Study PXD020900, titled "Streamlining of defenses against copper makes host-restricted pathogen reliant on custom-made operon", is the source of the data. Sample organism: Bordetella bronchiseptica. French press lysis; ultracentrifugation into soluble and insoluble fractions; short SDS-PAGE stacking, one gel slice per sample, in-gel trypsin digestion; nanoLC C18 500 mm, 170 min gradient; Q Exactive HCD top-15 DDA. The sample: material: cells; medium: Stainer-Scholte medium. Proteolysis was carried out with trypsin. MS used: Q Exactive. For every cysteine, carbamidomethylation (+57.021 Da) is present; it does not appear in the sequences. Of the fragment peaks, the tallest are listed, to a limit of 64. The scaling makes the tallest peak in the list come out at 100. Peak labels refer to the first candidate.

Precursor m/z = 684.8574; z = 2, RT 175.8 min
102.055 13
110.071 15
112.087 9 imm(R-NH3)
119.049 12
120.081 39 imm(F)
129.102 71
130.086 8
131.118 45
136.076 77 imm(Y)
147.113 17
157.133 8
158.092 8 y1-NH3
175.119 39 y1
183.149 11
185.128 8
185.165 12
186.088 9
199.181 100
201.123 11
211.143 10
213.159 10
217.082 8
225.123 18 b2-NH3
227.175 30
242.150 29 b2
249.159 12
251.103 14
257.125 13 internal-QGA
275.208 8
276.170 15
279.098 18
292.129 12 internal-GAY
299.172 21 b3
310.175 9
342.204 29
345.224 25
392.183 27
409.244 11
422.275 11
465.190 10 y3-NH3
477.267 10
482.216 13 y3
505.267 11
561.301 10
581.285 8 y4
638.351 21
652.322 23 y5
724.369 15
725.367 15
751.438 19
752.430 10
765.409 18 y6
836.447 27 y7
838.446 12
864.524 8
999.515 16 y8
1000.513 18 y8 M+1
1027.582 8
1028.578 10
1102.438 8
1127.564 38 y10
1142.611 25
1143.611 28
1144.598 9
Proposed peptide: LQGAYAIAVFCR - 99%
Mods: only the fixed ones | Formula: C62H97N17O16S | Precursor error: -1.3 ppm | Explained intensity: 35% | Cleavages seen: 9 of 11 | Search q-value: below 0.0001 | Source protein: Glutamine--fructose-6-phosphate aminotransferase [isomerizing] (glmS, Q7WE36) | Residues: 156-167 | Taxon: Bordetella bronchiseptica | Precursor neutral mass: 1367.700 Da
Likely co-fragmented peptide: IIDYIISEFKK (2+, m/z 684.89): y1 147.11; b2 227.18; y2 275.21; b3 342.20; y3 422.28; b4 505.27; y5 638.35; y6 751.44; y7 864.52; y8 1027.58; y9 1142.61